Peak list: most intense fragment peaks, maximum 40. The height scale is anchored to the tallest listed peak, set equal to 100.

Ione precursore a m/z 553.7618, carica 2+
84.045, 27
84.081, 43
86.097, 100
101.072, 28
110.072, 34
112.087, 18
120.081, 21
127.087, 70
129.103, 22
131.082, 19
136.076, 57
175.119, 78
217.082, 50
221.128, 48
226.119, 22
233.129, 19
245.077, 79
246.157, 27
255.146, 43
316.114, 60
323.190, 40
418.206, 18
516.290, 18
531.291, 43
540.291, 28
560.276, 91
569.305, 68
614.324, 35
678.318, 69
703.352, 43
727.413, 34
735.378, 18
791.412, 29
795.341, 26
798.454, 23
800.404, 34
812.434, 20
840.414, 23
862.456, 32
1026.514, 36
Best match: DEALM[+15.9949]IENR
P(correct): 99%
Not ruled out: n/a
Chemical formula: C44H75N13O18S
Matched intensity: 42%
Bonds covered: 6 of 8
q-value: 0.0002
Source protein: Cell division protein ZapE (zapE, Q9HVX7)
Protein positions: 241-249
Protein's organism: Pseudomonas aeruginosa
Neutral mass: 1105.509 Da
Explained peaks:
86.097,imm(L/I)
245.077,b2
175.119,y1
678.318,y5
316.114,b3
217.082,a2
531.291,y4
614.324,y5-CH4SO
727.413,y6-CH4SO
862.456,y7
791.412,y6
84.045,imm(E-H2O)
112.087,imm(R-NH3)
418.206,y3

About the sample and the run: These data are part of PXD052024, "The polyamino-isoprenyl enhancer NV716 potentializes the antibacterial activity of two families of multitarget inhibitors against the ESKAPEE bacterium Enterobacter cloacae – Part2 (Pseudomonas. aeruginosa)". Source species: Pseudomonas aeruginosa BWHPSA046. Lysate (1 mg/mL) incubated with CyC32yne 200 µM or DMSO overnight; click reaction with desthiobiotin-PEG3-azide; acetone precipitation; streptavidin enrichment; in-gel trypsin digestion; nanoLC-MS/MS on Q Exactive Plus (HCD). Sample details: strain: PAO1; material: total cell lysate; extract: streptavidin enrichment of desthiobiotin-clicked proteins. Protein digestion was performed with trypsin. The instrument used was Q Exactive Plus. The software merged each recognised isotope cluster into one peak at charge 1.